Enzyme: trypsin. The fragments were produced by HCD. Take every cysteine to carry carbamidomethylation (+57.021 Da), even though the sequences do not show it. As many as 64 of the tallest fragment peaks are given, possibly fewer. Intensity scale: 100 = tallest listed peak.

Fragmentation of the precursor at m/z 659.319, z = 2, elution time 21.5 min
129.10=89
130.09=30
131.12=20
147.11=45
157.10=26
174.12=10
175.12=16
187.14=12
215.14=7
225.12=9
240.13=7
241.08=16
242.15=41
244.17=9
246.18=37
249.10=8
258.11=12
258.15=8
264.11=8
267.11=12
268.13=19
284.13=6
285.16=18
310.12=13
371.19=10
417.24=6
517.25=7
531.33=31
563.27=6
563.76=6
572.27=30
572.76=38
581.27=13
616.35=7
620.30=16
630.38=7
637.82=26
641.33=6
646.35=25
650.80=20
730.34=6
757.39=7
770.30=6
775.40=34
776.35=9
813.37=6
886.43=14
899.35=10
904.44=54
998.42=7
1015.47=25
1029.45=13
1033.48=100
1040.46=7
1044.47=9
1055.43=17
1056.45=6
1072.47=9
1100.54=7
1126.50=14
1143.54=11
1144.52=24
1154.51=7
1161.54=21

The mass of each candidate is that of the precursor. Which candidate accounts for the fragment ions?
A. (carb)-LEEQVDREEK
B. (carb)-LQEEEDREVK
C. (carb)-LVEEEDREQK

Best fit: B

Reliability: 0.99
Labelled peaks:
129.10	a1
130.09	y1-17
147.11	y1
157.10	b1
246.18	y2
258.11	QE internal
268.13	b2-17
285.16	b2
517.25	y8^2
531.33	y4
572.27	y9-18^2
572.76	y9-17^2
581.27	y9^2
646.35	y5
650.80	p-17^2
757.39	y6-18
775.40	y6
886.43	y7-18
904.44	y7
1015.47	y8-18
1033.48	y8
1055.43	b8-17
1143.54	y9-18
1144.52	y9-17
1161.54	y9